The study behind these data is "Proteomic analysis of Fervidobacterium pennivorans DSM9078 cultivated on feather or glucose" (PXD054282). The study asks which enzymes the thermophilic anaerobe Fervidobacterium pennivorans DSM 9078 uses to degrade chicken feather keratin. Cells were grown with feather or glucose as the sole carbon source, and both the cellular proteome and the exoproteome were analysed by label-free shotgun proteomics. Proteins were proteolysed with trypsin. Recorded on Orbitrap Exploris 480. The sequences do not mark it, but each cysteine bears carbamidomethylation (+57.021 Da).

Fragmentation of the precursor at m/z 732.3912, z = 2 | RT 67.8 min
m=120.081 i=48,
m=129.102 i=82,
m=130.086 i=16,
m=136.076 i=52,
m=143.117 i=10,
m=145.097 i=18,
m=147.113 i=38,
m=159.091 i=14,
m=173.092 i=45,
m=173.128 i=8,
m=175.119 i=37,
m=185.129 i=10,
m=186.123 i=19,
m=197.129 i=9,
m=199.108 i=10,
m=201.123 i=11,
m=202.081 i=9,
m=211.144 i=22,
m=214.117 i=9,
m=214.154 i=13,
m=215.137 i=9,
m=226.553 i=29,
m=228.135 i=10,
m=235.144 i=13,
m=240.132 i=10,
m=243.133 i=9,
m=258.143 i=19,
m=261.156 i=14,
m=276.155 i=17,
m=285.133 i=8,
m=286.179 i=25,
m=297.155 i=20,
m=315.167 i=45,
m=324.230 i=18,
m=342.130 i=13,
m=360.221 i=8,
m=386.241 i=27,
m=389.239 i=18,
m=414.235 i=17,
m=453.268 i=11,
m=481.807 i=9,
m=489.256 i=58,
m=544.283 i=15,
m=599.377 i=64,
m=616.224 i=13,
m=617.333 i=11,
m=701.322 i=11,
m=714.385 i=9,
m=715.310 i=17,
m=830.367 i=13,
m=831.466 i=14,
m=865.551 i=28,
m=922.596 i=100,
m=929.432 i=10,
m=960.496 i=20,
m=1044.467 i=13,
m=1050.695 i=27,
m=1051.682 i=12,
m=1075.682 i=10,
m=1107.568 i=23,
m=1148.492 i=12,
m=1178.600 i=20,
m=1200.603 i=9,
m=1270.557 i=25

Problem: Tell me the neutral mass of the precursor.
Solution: Subtract 1.00728 from the m/z and multiply the result by 2: 1462.768 Da.

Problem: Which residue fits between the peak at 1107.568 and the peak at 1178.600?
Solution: The observed gap, 71.032, agrees with the residue mass of alanine (A), 71.037.

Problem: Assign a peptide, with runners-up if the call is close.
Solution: TALAFETIEQVNK - secure

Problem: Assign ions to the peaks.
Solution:
y1 147.113
y2 261.156
y3 360.221
y5 617.333
y7 831.466
y8 960.496
y9 1107.568
y10 1178.600
b2 173.092
b3 286.179
y1-H2O 129.102
y1-NH3 130.086
a2 145.097
imm(F) 120.081